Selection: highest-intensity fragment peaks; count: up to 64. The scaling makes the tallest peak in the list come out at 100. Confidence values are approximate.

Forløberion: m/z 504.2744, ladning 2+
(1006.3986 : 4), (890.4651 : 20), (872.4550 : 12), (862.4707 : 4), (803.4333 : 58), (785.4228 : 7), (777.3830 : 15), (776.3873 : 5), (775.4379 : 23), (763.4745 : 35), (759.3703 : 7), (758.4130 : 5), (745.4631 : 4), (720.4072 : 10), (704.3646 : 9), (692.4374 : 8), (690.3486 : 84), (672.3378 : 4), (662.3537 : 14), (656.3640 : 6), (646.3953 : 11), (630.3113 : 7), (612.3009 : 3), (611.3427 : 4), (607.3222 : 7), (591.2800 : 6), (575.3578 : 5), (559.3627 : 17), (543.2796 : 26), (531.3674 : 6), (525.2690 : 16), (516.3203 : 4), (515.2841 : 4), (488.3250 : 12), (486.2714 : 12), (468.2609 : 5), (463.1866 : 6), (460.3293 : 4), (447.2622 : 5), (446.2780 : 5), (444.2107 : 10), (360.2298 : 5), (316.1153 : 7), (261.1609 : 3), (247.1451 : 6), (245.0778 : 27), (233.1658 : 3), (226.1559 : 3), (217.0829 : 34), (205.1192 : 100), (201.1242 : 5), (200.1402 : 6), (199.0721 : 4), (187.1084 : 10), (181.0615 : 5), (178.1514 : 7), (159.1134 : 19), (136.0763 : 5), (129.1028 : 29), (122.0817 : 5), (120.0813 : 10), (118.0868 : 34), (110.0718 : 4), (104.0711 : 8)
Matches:
1. DEAKVFISV	99%
Calculated monoisotopic mass: 1006.5335 Da; Error: +0.7 ppm; Organism: Homo sapiens; Neutral mass: 1006.534 Da
Peaks accounted for: 118.0868 (y1), 120.0813 (imm F), 187.1084 (y2-18), 200.1402 (int. AK), 201.1242 (int. IS), 205.1192 (y2), 217.0829 (a2), 233.1658 (int. FI-28), 245.0778 (b2), 247.1451 (int. VF), 261.1609 (int. FI), 316.1153 (b3), 360.2298 (int. VFI), 444.2107 (b4), 446.2780 (int. AKVF), 447.2622 (y4-18), 488.3250 (int. KVFI), 515.2841 (a5), 525.2690 (b5-18), 543.2796 (b5), 662.3537 (a6), 672.3378 (b6-18), 690.3486 (b6), 692.4374 (y6), 745.4631 (y7-18), 763.4745 (y7), 775.4379 (a7), 785.4228 (b7-18), 803.4333 (b7), 862.4707 (a8), 872.4550 (b8-18), 890.4651 (b8)

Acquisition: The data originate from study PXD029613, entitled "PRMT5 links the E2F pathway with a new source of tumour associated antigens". Organism: Homo sapiens. Sample details: strain: HCT116; material: colon cancer cells. The analysis was done without digesting the sample with a protease. Recorded on Orbitrap Fusion Lumos.